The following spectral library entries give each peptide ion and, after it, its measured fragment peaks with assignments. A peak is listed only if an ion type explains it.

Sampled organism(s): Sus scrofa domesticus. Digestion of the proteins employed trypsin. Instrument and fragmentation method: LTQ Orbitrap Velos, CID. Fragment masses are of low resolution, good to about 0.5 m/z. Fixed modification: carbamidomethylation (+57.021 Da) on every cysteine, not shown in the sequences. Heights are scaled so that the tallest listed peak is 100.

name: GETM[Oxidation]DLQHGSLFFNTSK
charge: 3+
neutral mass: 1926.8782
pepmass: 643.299
m/z,I,label
449.26,17,y(4)
532.19,12,b(5)-H2O
569.50,48,y(10) 2+
581.36,100,y(15) 3+
593.22,32,b(11) 2+
596.28,70,y(5)
597.25,29,y(5) 13C
690.27,33,y(12) 2+
743.42,81,y(6)
744.54,30,y(6) 13C
747.45,83,y(13) 2+
820.85,30,y(14) 2+
856.47,37,y(7)
857.57,20,y(7) 13C
871.72,62,y(15) 2+
943.42,10,y(8)
1000.44,36,y(9)
1001.57,11,y(9) 13C
How sure: near certain, 99%

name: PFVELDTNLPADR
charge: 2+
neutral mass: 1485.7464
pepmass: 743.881
m/z,I,label
217.15,15,a(2)
245.04,21,b(2)
344.30,17,b(3)
445.31,9,a(4)
458.25,100,y(4)
459.20,25,y(4) 13C
473.33,23,b(4)
558.31,7,a(5)
571.36,27,y(5)
586.29,20,b(5)
587.30,6,b(5) 13C
685.38,18,y(6)
695.60,4,y(12) 2+
701.42,37,b(6)
702.42,7,b(6) 13C
786.47,49,y(7)
787.49,17,y(7) 13C
883.45,7,y(8)-H2O
899.43,9,b(8)-NH3
901.48,78,y(8)
902.59,30,y(8) 13C
916.62,9,b(8)
1012.47,12,b(9)-NH3
1013.52,10,b(9)-NH3 13C
1014.71,34,y(9)
1015.52,27,y(9) 13C
1029.63,21,b(9)
1143.57,39,y(10)
1144.68,33,y(10) 13C
1225.71,8,y(11)-NH3
1242.66,20,y(11)
1243.79,6,y(11) 13C
How sure: near certain, 99%